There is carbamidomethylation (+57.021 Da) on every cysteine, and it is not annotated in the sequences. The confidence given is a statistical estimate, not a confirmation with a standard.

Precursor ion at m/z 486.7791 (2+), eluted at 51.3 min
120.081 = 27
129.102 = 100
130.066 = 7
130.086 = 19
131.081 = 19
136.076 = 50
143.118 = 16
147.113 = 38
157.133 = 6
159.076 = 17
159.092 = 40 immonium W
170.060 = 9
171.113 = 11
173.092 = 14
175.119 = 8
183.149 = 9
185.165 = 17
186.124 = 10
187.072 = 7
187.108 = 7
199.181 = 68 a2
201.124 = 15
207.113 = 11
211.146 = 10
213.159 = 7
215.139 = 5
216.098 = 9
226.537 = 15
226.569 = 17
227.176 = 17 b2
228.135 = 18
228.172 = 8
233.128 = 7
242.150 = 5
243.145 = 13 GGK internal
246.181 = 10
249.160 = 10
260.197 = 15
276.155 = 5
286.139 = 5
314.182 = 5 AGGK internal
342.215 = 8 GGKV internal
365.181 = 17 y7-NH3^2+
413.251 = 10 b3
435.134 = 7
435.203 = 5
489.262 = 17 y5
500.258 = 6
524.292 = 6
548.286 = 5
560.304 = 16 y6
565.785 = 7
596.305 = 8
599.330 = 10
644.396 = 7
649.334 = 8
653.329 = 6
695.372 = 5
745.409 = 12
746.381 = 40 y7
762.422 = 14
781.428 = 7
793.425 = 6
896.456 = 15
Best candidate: IIWAGGKVE
Estimated probability: 40%
Other possibilities: other (60%)

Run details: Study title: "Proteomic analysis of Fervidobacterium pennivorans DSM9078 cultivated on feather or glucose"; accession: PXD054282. Taxon: Fervidobacterium pennivorans DSM 9078. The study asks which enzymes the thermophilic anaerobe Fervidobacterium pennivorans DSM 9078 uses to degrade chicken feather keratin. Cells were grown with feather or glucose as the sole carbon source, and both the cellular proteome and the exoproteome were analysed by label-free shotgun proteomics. Conditions of this sample: strain: DSM 9078; genome: CP003260. The digest was prepared with trypsin. Note that the instrument was Orbitrap Exploris 480.